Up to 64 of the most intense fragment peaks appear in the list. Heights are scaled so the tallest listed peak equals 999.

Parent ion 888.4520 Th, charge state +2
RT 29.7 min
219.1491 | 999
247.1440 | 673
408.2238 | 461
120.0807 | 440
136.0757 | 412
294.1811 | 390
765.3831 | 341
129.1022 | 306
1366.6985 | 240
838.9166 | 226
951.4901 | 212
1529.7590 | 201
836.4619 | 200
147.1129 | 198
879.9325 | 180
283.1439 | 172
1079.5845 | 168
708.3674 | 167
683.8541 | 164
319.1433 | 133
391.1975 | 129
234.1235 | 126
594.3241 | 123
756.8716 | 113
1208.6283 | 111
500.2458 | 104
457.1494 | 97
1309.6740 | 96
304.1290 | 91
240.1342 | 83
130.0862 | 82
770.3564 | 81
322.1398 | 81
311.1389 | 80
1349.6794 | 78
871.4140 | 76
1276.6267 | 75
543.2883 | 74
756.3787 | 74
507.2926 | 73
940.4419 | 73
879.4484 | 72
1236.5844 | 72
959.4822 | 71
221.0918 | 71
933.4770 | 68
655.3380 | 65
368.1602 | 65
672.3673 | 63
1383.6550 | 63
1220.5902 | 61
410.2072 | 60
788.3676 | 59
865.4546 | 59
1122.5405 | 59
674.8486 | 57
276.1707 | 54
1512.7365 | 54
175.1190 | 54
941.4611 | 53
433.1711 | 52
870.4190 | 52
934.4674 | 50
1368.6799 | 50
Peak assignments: 147.11 [y1 +K] | 294.18 [y2 +F] | 408.22 [y3 +N] | 507.29 [y4 +V] | 594.32 [y5 +S] | 708.37 [y6 +N] | 836.46 [y7 +K] | 951.49 [y8 +D] | 1079.58 [y9 +K] | 1208.63 [y10 +E] | 1309.67 [y11 +T] | 655.34 [y11(2+)] | 1366.70 [y12 +G] | 683.85 [y12(2+)] | 1529.76 [y13 +Y] | 765.38 [y13(2+)] | 838.92 [y14(2+) +F] | 247.14 [b2 +VF] | 410.21 [b3 +Y] | 940.44 [b8] | 1368.68 [b12] | 129.10 [y1-H2O] | 130.09 [y1-NH3] | 276.17 [y2-H2O] | 391.20 [y3-NH3] | 933.48 [y8-H2O] | 934.47 [y8-NH3] | 1349.68 [y12-NH3] | 674.85 [y12-H2O(2+)] | 1512.74 [y13-NH3] | 756.38 [y13-H2O(2+)] | 756.87 [y13-NH3(2+)] | 219.15 [a2] | 879.45 [p-H2O(2+)] | 879.93 [p-NH3(2+)] | 221.09 [internal-YG] | 283.14 [internal-FY-CO] | 304.13 [internal-YGT-H2O] | 311.14 [internal-FY] | 322.14 [internal-YGT] | 368.16 [internal-FYG] | 120.08 [imm(F)] | 136.08 [imm(Y)]
Possible sequences:
1. VFYGTEKDKNSVNFK | almost certain, 99%
Modified residues: none
Protein: X-ray repair cross-complementing protein 6 (XRCC6, P12956)
Measured neutral mass: 1774.889 Da

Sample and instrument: The sample was obtained from Homo sapiens. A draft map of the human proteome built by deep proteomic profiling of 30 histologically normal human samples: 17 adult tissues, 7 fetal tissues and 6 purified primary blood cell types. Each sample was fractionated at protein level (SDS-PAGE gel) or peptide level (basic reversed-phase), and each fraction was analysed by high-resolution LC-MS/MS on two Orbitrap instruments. Recorded for this sample: clinical group: histologically normal; time: fetal; material: liver; extract: basic reversed-phase peptide fractionation; method: basic reversed-phase fractionation, LTQ Orbitrap Elite; fraction: 14. Tandem mass spectra were obtained by HCD.